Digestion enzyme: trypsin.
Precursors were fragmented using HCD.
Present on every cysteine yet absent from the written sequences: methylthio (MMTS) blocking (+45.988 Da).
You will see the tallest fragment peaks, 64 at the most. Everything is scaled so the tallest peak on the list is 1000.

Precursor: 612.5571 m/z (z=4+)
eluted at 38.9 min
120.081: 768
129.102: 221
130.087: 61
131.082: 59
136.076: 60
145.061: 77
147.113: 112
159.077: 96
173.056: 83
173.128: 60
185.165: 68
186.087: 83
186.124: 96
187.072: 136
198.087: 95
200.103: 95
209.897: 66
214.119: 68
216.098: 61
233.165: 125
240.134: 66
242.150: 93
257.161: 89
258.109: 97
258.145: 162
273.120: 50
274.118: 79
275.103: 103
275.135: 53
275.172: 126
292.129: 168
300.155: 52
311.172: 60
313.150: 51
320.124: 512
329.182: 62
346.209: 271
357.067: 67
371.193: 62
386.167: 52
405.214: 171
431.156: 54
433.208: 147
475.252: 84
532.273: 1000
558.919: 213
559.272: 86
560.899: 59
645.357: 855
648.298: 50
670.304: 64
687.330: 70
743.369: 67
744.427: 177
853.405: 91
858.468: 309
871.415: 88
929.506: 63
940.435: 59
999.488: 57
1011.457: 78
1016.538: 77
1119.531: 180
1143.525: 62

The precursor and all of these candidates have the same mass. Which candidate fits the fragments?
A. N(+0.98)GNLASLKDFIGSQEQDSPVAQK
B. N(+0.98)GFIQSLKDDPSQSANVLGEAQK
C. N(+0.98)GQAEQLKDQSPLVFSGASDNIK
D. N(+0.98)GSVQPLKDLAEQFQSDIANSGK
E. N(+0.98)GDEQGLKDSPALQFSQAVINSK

Answer: B
Looking at matched b and y ions, we get 4 for A, 15 for B, 2 for C, 3 for D and 2 for E.

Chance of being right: 0.98
Annotated peaks: {"immonium F": 120.081, "y1-18": 129.102, "y1-17": 130.087, "internal SA-28": 131.082, "a2": 145.061, "y1": 147.113, "internal SA": 159.077, "b2": 173.056, "internal AN": 186.087, "internal NV-28": 186.124, "internal GE": 187.072, "internal QS-18": 198.087, "internal AQ": 200.103, "internal NV": 214.119, "internal QS": 216.098, "internal IQ": 242.150, "y2-18": 257.161, "internal GEA": 258.109, "y2-17": 258.145, "internal SAN": 273.120, "y2": 275.172, "a3": 292.129, "internal LGE": 300.155, "internal PSQ": 313.150, "b3": 320.124, "y3-17": 329.182, "y3": 346.209, "internal LGEA": 371.193, "internal GEAQ": 386.167, "a4": 405.214, "b4": 433.208, "y4": 475.252, "y5": 532.273, "y6": 645.357, "b6": 648.298, "b7-18": 743.369, "y7": 744.427, "y8": 858.468, "y9": 929.506, "y19-17^2": 999.488, "y10": 1016.538, "b10": 1119.531}